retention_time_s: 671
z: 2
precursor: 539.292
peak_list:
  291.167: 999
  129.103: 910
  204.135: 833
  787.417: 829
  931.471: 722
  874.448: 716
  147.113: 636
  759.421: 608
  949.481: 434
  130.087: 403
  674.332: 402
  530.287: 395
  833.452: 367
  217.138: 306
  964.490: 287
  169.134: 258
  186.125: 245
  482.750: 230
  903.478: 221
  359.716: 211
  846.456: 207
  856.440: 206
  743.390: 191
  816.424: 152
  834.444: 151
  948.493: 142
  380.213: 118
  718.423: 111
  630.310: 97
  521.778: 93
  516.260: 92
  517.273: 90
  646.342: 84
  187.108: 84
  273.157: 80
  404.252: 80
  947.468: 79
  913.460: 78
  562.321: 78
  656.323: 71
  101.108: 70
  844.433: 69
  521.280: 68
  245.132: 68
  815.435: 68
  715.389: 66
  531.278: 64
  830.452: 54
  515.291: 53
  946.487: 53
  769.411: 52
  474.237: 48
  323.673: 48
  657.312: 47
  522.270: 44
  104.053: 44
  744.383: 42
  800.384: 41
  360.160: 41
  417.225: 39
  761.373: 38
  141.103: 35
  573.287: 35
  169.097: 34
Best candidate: LMDRGTISGK, 99%
Mods: none
Chemical formula: C44H80N14O15S
Theoretical neutral mass: 1076.5648 Da
Cleavages seen: 9 of 9
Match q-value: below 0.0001
Precursor neutral mass: 1076.569 Da
What each peak is: 101.11 K immonium, 104.05 M immonium, 129.10 y_1-H2O, 130.09 y_1-NH3, 147.11 y_1, 186.13 y_2-H2O, 187.11 y_2-NH3, 204.14 y_2, 217.14 a_2, 245.13 b_2, 273.16 y_3-H2O, 291.17 y_3, 359.72 y_7^2, 360.16 b_3, 404.25 y_4, 417.23 y_8^2, 474.24 y_9-NH3^2, 482.75 y_9^2, 516.26 b_4, 530.29 prec-H2O^2, 562.32 y_6, 573.29 b_5, 656.32 b_6-H2O, 674.33 b_6, 718.42 y_7, 759.42 a_7, 769.41 b_7-H2O, 787.42 b_7, 815.44 y_8-H2O, 816.42 y_8-NH3, 833.45 y_8, 846.46 a_8, 856.44 b_8-H2O, 874.45 b_8, 903.48 a_9, 913.46 b_9-H2O, 931.47 b_9, 946.49 y_9-H2O, 947.47 y_9-NH3, 964.49 y_9

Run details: Biological source: Desulfofundulus sp. TPOSR. Recorded for this sample: strain: TPOSR (DSM 110707); genome: GCF_011393055.1; material: cells; treatment: lactate (20 mM) as electron donor; time: mid-exponential phase. Enzyme: trypsin. Setup: Orbitrap Exploris 480, HCD.